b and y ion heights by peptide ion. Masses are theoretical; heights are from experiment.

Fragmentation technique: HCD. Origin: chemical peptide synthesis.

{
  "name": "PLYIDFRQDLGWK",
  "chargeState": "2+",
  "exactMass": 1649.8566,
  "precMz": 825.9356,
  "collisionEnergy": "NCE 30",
  "Mz": [147.113,211.144,333.192,374.207,390.214,503.298,525.280,602.318,720.867,777.409,1049.553,1148.573,1164.580,1261.658,1277.664,1318.679,1440.727,1504.758,1553.811],
  "i": [46,92,31,62,38,85,8,31,85,31,69,100,54,15,46,54,38,23,8],
  "label": ["y1","b2","y2","b3","y3","y4","y8^2+","b5","y11^2+","y12^2+","y8","b9","y9","b10","y10","b11","y11","b12","y12"]
}

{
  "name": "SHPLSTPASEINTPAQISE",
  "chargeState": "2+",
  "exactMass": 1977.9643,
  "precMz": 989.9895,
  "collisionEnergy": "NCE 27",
  "Mz": [148.060,225.098,235.092,348.177,435.235,476.235,522.267,617.807,623.315,644.325,668.331,716.857,745.373,752.376,791.405,816.405,859.416,872.947,916.463,1007.479,1120.563,1234.606,1335.654,1356.664,1503.744,1631.802],
  "i": [10,20,21,15,8,12,6,4,22,100,27,4,20,31,9,67,13,50,17,22,36,31,96,8,22,17],
  "label": ["y1","b2","y2","y3","b4","y4","b5","b12^2+","b6","y6","b13^2+","b14^2+","y7","b15^2+","b8","b16^2+","y8","b17^2+","b18^2+","b10","b11","b12","b13","y13","b15","b16"]
}

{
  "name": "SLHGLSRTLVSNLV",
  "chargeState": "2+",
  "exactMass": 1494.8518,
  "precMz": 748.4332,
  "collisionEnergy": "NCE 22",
  "Mz": [231.170,338.182,345.213,395.204,432.245,483.280,508.288,531.314,532.814,576.330,633.352,648.375,689.894,751.421,901.547,965.553,988.579,1064.621,1101.663,1151.653,1158.684,1265.696],
  "i": [4,11,3,3,14,1,5,5,7,5,39,40,100,2,1,8,4,20,2,4,10,2],
  "label": ["y2","b3","y3","b4","y4","b9^2+","b5","y5","b10^2+","b11^2+","b12^2+","y12^2+","b13^2+","b7","y8","b9","y9","b10","y10","b11","y11","b12"]
}

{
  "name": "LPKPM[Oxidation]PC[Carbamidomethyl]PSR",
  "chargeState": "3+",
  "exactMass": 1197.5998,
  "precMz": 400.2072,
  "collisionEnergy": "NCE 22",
  "Mz": [308.647,359.204,420.709,430.691,494.739,543.265,583.327,616.287,860.375],
  "i": [3,12,4,15,9,100,1,5,8],
  "label": ["y5^2+","y3","b7^2+","y7^2+","y8^2+","y9^2+","b5","y5","y7"]
}

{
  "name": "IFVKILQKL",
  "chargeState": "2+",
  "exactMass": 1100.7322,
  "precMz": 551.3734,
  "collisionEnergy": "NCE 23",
  "Mz": [132.102,260.197,261.160,360.228,371.763,388.255,421.297,485.826,488.323,494.831,501.340,601.407,614.424,714.491,742.519,841.587,842.550,988.655],
  "i": [12,34,72,15,4,7,33,40,4,100,14,15,22,17,34,84,74,15],
  "label": ["y1","y2","b2","b3","y6^2+","y3","y7^2+","b8^2+","b4","y8^2+","y4","b5","y5","b6","y6","y7","b7","y8"]
}